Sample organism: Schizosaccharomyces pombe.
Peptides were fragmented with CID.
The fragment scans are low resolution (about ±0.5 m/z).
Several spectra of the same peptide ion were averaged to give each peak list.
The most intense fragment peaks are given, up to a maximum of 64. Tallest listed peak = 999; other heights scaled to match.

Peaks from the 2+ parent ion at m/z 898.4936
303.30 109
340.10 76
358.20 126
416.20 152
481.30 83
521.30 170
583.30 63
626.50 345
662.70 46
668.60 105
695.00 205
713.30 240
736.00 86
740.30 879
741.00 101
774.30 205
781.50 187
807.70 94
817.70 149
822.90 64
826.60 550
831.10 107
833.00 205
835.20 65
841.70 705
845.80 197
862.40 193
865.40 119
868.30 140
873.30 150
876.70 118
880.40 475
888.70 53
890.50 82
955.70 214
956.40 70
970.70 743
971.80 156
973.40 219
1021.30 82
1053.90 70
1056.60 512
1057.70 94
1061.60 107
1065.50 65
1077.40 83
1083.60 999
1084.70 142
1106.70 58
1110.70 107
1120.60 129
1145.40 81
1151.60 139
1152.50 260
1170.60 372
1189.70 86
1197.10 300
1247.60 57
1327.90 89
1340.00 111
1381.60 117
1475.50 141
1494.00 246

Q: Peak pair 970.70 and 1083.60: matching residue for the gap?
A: The residue mass of leucine or isoleucine (L/I) is 113.08, which matches the gap of 112.90.

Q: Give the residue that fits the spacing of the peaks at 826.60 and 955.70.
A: Observed 129.10, residue mass 129.04, matched to glutamate (E).

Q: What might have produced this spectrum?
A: ELDELIIETNPLIQR
P(correct): 0.99

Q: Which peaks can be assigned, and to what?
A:
y2	303.30
b3-H2O	340.10
b3	358.20
y3	416.20
b5-NH3	583.30
y5	626.50
b6	713.30
y6	740.30
b7	826.60
y7	841.70
b8	955.70
y8	970.70
y8 M+1	971.80
b9	1056.60
b9 M+1	1057.70
y9-H2O	1065.50
y9	1083.60
y9 M+1	1084.70
b10	1170.60
b13	1494.00

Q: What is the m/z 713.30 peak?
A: The peak at m/z 713.30 comes from b6, that is, the first 6 residues (ELDELI), charge 1+.

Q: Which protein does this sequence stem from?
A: Ring assembly protein 3 (rng3, O74994), residues 582 to 596.